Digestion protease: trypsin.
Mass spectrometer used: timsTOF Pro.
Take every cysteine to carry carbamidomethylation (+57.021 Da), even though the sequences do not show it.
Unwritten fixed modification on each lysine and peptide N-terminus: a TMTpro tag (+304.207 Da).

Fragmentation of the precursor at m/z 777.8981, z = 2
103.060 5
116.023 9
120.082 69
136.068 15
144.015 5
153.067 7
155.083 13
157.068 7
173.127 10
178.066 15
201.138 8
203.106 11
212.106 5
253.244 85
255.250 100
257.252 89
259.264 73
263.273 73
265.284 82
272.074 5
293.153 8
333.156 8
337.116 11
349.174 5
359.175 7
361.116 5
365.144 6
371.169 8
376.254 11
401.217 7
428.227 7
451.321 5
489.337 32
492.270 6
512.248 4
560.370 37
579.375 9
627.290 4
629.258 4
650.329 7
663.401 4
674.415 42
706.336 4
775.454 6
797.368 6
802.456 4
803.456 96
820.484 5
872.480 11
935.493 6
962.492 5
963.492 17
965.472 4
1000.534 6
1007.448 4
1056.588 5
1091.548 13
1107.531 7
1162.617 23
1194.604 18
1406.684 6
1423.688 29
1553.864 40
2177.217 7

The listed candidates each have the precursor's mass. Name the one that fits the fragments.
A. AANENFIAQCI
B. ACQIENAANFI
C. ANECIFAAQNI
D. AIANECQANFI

D fits best. Matches (b and y ions) = 2 for A, 3 for B, 2 for C and 8 for D.

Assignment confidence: secure
Assignments: b5 = 803.456, immonium F = 120.082, b4 = 674.415, b3 = 560.370, b2 = 489.337, b10 = 1423.688, b6 = 963.492, b7 = 1091.548, b1 = 376.254, internal-ANF = 333.156, b10-17 = 1406.684, a6 = 935.493